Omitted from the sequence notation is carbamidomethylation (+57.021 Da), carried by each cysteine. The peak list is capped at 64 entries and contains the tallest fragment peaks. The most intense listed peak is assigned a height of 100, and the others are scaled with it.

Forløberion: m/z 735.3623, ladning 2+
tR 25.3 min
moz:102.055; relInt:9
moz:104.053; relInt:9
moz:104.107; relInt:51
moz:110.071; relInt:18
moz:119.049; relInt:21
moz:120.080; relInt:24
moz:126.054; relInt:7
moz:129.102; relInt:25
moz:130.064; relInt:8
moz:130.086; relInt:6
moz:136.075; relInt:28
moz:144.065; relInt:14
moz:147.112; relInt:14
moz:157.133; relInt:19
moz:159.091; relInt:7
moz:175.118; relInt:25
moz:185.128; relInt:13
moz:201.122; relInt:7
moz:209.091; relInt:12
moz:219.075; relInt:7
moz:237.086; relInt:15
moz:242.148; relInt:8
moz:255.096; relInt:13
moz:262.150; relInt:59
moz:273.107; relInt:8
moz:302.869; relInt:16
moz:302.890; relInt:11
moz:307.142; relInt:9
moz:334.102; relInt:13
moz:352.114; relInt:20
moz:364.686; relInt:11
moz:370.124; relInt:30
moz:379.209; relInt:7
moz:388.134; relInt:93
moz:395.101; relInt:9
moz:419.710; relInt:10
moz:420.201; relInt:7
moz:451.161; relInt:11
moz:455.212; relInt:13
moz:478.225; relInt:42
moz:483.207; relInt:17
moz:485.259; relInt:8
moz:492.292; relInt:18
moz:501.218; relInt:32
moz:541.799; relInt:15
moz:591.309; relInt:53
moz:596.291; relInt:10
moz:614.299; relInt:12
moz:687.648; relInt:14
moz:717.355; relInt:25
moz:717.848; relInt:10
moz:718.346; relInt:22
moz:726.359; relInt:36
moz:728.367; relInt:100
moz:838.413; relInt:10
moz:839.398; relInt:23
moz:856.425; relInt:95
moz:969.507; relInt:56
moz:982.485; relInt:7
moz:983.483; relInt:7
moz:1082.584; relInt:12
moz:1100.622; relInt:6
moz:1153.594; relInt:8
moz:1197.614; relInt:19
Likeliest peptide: [+42.0106]-ETDLLQHLSESR
Estimated confidence: more likely than not, 80%
Next best: anything else (less likely, 20%)
Precursor neutral mass: 1468.710 Da
Matched peaks:
- 728.367: y6
- 856.425: y7
- 388.134: b3
- 262.150: y2
- 969.507: y8
- 591.309: y5
- 478.225: y4
- 726.359: prec-H2O++
- 501.218: b4
- 370.124: b3-H2O
- 175.118: y1
- 839.398: y7-NH3
- 1197.614: y10
- 110.071: imm(H)
- 492.292: int LLQH
- 483.207: b4-H2O
- 541.799: y9++
- 144.065: a1
- 255.096: b2-H2O
- 1082.584: y9
- 614.299: b5
- 364.686: y6++
- 596.291: b5-H2O
- 419.710: y7-H2O++
- 838.413: y7-H2O
- 102.055: imm(E)
- 273.107: b2
- 485.259: y8++
- 242.148: int LQ
- 379.209: int LQH
- 420.201: y7-NH3++
- 201.122: int LS

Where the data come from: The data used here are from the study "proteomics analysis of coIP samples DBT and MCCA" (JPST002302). Species sampled: Mus musculus. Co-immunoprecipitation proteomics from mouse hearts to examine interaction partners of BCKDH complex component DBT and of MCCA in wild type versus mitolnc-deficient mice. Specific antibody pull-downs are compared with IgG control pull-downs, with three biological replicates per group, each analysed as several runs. Sample conditions: treatment: anti-MCCA antibody pull-down. Digest: trypsin. The spectra come from Q Exactive, and fragmentation was by HCD.